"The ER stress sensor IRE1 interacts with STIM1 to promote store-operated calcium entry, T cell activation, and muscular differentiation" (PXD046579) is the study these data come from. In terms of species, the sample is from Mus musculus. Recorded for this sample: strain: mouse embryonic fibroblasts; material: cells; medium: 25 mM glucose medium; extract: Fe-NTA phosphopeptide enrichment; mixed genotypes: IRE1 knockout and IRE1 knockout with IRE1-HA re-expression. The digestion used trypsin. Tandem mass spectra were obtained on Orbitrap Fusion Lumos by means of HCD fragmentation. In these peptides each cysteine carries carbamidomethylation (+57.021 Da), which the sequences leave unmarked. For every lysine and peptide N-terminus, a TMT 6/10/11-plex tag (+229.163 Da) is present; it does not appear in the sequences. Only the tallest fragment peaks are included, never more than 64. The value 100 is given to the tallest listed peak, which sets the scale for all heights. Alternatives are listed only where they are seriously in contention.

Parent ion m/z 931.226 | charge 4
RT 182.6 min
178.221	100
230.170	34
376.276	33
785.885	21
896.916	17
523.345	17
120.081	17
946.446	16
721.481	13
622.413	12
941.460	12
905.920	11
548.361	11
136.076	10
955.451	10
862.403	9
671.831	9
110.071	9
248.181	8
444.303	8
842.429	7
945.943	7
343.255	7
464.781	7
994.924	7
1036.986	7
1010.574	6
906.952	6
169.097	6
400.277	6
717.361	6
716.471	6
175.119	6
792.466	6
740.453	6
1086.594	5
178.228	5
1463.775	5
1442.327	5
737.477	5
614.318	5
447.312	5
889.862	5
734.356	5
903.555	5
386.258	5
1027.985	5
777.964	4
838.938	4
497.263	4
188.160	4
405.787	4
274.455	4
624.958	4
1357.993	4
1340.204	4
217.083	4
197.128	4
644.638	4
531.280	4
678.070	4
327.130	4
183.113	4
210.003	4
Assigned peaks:
ion	m/z
whole tag	230.170
y1	376.276
b14-H2O++	896.916
y2	523.345
Imm-F	120.081
b15-H2O++	946.446
y4	721.481
y3	622.413
b14++	905.920
Imm-Y	136.076
b15++	955.451
b13++	862.403
Imm-H	110.071
b2	444.303
b1	343.255
b16++	1036.986
b5	737.477
b16-H2O++	1027.985
First choice: LTPPVQEEMGHCDSVYLSEVGDTQVVVFK (confidence 0.90)
Mods: only the fixed ones; Formula: C159[13C]8H263N37[15N]2O52S2; Explained intensity: 40%; Bond coverage: 11 of 28; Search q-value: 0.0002; Measured neutral mass: 3720.875 Da